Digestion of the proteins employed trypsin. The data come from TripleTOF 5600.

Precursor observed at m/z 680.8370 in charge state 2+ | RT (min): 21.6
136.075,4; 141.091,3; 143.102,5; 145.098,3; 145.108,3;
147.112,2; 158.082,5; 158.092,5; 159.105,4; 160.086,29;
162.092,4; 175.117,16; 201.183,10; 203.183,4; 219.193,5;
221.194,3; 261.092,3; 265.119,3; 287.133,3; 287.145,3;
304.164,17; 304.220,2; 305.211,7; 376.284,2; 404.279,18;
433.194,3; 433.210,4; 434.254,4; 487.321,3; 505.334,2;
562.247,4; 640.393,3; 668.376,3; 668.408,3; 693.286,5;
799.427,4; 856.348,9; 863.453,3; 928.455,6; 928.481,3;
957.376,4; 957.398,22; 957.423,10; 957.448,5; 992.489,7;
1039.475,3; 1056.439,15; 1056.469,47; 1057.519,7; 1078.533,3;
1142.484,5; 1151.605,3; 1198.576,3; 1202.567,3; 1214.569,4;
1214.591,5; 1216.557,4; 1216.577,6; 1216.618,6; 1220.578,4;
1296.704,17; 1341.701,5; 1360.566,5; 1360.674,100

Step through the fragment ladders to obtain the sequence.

The precursor at m/z 680.8370, charge 2+, has a neutral mass of 1359.659 Da.

From the C-terminus, the y series, with water plus one proton (19.018) as its origin:
y1 175.117: +156.099 = R
y2 304.164: +129.047 = E
y3 433.210: +129.046 = E
y4 562.247: +129.037 = E
y5 693.286: +131.039 = M
y6 856.348: +163.062 = Y
y7 957.398: +101.050 = T
How far from the last y ion to MH+? 403.27 = V with the terminal +304.21

b ladder, starting at 1.007 for a proton, read from the N-terminus:
b1 404.279: +403.272 = V with the terminal +304.21
b2 505.334: +101.055 = T
b4 799.427: +294.093 = a gap that could be F + M(+15.99), or M + Y
b5 928.481: +129.054 = E
b6 1057.519: +129.038 = E
From the last b ion to the whole peptide (MH+ - H2O): 285.14 = a gap that could be E + R, or V + W

The peptide [+304.2054]-VTYMEEER is the match, with a theoretical mass of 1359.665 Da.

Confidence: almost certain
Peak identities: 136.08 is Imm-Y, 158.09 is y1-NH3+, 175.12 is y1+, 287.13 is y2-NH3+, 304.16 is y2+, 305.21 is intact tag, 376.28 is a1+, 404.28 is b1+, 433.21 is y3+, 487.32 is b2-H2O+, 505.33 is b2+, 562.25 is y4+, 640.39 is a3+, 693.29 is y5+, 799.43 is b4+, 856.35 is y6+, 928.48 is b5+, 957.40 is y7+, 1057.52 is b6+, 1360.67 is precursor+